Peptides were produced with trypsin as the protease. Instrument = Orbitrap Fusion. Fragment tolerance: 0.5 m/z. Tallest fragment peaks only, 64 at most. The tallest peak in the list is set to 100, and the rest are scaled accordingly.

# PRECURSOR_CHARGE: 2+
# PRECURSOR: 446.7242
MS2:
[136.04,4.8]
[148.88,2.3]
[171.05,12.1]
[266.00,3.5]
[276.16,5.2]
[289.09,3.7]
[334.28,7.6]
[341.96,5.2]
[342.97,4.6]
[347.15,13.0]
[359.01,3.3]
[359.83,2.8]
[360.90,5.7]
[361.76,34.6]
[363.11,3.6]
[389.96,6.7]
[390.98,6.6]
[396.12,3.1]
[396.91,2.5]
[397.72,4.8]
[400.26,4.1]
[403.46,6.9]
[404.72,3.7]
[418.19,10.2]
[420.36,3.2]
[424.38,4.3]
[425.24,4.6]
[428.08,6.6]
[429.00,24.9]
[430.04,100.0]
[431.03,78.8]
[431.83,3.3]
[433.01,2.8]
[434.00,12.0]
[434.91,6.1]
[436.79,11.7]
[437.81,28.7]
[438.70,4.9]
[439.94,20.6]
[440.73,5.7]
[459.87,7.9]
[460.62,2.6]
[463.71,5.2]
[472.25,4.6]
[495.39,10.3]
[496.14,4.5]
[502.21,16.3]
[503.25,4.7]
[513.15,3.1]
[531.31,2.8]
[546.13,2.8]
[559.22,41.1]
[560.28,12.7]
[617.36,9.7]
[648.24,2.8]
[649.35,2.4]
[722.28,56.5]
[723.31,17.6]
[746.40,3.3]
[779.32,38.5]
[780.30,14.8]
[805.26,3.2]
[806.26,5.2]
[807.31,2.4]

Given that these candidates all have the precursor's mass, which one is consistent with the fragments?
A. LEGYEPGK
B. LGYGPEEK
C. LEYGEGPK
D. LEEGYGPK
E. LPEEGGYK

Which one? B, LGYGPEEK. Ion matches (b and y): 5 for A, 13 for B, 6 for C, 5 for D and 5 for E.

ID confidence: 0.99
Ion assignments:
722.28: y6+
559.22: y5+
779.32: y7+
361.76: y6++
437.81: prec-H2O++
723.31: y6+ iso1
502.21: y4+
780.30: y7+ iso1
560.28: y5+ iso1
171.05: b2+
617.36: b6+
334.28: b3+
276.16: y2+
136.04: Imm-Y
503.25: y4+ iso1
746.40: b7+